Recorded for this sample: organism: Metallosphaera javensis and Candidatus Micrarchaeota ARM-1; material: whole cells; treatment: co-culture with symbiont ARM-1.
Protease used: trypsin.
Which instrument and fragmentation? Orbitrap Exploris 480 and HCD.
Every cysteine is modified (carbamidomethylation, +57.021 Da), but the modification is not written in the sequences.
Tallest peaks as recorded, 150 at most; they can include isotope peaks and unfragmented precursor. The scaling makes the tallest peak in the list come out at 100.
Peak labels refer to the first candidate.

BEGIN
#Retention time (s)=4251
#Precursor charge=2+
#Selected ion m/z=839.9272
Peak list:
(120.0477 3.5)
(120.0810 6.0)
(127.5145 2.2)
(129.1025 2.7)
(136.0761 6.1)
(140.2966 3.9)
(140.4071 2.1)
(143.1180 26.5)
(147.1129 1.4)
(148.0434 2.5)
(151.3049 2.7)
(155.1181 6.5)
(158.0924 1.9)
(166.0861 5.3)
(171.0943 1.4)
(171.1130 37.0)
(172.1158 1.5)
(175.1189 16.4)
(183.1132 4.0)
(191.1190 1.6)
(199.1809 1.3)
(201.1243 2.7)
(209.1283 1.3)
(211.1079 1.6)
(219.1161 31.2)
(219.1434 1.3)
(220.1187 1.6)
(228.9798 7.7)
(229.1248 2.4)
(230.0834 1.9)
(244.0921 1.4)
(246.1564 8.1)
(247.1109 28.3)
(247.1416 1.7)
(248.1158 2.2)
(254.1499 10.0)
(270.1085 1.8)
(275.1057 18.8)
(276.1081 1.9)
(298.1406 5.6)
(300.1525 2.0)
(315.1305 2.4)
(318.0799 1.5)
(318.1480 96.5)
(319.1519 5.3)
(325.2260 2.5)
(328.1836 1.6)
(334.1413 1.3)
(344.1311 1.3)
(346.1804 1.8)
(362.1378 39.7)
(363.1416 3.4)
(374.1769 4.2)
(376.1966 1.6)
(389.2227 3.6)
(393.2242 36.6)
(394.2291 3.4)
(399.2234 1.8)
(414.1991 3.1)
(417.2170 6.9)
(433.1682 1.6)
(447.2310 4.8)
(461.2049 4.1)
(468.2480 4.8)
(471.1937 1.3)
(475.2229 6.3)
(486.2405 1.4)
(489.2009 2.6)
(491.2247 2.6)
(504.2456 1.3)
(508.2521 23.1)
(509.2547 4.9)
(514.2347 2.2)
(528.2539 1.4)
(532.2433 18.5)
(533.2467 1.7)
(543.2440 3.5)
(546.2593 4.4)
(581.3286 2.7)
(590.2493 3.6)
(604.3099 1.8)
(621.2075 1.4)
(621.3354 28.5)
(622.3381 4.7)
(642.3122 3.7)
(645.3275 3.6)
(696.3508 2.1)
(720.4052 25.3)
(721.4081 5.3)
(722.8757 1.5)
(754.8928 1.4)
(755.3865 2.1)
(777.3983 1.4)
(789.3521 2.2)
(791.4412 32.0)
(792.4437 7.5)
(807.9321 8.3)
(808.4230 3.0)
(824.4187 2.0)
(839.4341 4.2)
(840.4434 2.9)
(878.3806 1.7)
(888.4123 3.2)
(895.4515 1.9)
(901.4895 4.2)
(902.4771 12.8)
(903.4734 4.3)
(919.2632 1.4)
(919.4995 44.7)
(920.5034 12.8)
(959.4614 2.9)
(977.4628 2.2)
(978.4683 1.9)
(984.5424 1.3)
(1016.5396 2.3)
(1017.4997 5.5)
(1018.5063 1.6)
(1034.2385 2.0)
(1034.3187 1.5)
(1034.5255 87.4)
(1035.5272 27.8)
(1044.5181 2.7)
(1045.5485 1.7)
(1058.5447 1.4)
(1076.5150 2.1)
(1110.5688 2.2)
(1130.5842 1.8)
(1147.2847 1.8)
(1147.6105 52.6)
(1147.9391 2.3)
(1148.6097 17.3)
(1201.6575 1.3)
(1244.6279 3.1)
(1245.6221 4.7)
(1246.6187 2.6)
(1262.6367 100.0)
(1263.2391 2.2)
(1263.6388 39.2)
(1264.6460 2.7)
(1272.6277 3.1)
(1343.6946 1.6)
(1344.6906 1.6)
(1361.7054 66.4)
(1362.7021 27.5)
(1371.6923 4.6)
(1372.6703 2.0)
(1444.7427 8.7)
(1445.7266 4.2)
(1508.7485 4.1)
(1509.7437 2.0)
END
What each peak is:
mz,ion
175.1189,y1 +R
246.1564,y2 +A
393.2242,y3 +F
508.2521,y4 +D
621.3354,y5 +I
720.4052,y6 +V
791.4412,y7 +A
919.4995,y8 +Q
1034.5255,y9 +D
1147.6105,y10 +I
1262.6367,y11 +D
1361.7054,y12 +V
1508.7485,y13 +M[Oxidation]
171.1130,b2 +AV
318.1480,b3 +M[Oxidation]
417.2170,b4 +V
532.2433,b5 +D
645.3275,b6 +I
888.4123,b8 +DQ
158.0924,y1-NH3
376.1966,y3-NH3
491.2247,y4-NH3
604.3099,y5-NH3
901.4895,y8-H2O
902.4771,y8-NH3
1017.4997,y9-NH3
1130.5842,y10-NH3
1244.6279,y11-H2O
1245.6221,y11-NH3
1343.6946,y12-H2O
1344.6906,y12-NH3
1444.7427,y13-CH4SO
254.1499,b3-CH4SO
468.2480,b5-CH4SO
514.2347,b5-H2O
581.3286,b6-CH4SO
824.4187,b8-CH4SO
895.4515,b9-CH4SO
143.1180,a2
389.2227,a4
504.2456,a5
807.9321,parent-CH4SO++
219.1161,int VM[Oxidation]-CO
244.0921,int DQ
247.1109,int VM[Oxidation]
315.1305,int DQA
334.1413,int DFA
346.1804,int VM[Oxidation]V
362.1378,int M[Oxidation]VD
399.2234,int AVID
414.1991,int DQAV
461.2049,int VM[Oxidation]VD
475.2229,int M[Oxidation]VDI
120.0810,imm. F
172.1158,b2 isotope
220.1187,int VM[Oxidation]-CO isotope
248.1158,int VM[Oxidation] isotope
319.1519,b3 isotope
363.1416,int M[Oxidation]VD isotope
394.2291,y3 isotope
509.2547,y4 isotope
533.2467,b5 isotope
622.3381,y5 isotope
721.4081,y6 isotope
792.4437,y7 isotope
903.4734,y8-NH3 isotope
920.5034,y8 isotope
1018.5063,y9-NH3 isotope
1035.5272,y9 isotope
1148.6097,y10 isotope
1246.6187,y11-NH3 isotope
1263.6388,y11 isotope
1264.6460,y11 2nd isotope
1362.7021,y12 isotope
1509.7437,y13 isotope
Candidate: AVM[Oxidation]VDIDQAVIDFAR
Match confidence: 99%
Formula: C73H119N19O24S | Calculated monoisotopic mass: 1677.8396 Da | Precursor error: +0.1 ppm | Intensity explained: 84% | Observed mass: 1677.840 Da